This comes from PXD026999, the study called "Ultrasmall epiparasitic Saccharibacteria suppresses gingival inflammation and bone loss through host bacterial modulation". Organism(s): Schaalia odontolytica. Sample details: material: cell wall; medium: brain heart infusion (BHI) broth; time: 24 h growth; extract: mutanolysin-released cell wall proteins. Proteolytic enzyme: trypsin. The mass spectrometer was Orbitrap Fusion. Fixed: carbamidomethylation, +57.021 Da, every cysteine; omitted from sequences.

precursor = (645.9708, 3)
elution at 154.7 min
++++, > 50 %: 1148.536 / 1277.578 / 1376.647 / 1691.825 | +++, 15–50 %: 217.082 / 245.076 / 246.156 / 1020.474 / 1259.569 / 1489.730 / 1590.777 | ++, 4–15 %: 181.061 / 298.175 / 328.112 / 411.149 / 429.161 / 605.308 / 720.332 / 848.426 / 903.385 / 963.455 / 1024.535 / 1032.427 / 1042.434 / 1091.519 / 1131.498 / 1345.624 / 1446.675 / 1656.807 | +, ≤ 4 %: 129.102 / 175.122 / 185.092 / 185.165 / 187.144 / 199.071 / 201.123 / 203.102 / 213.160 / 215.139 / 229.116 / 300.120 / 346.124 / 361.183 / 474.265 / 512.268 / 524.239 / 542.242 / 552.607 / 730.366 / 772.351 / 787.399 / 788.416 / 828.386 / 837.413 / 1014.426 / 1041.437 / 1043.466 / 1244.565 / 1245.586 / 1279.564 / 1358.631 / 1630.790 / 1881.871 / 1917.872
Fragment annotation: [(246.156, "y(2) +AR"), (361.183, "y(3) +D"), (474.265, "y(4) +L"), (605.308, "y(5) +M"), (720.332, "y(6) +D"), (848.426, "y(7) +K"), (963.455, "y(8) +D"), (1020.474, "y(9) +G"), (1091.519, "y(10) +A"), (1148.536, "y(11) +G"), (1277.578, "y(12) +E"), (1376.647, "y(13) +V"), (1489.730, "y(14) +I"), (1590.777, "y(15) +T"), (1691.825, "y(16) +T"), (245.076, "b(2) +DE"), (346.124, "b(3) +T"), (1259.569, "y(12)-H2O"), (1358.631, "y(13)-H2O"), (837.413, "y(16)-H2O 2+"), (328.112, "b(3)-H2O"), (429.161, "b(4)-H2O"), (542.242, "b(5)-H2O"), (217.082, "a(2)"), (185.092, "int TT-H2O"), (185.165, "int IV-CO"), (187.144, "int TI-CO"), (201.123, "int VE-CO"), (203.102, "int TT"), (213.160, "int IV"), (215.139, "int TI"), (229.116, "int VE")]
Call: DETTIVEGAGDKDMLDAR [high, 99%]
Modified residues: none | Matched intensity: 83% | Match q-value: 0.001 | Precursor neutral mass: 1934.891 Da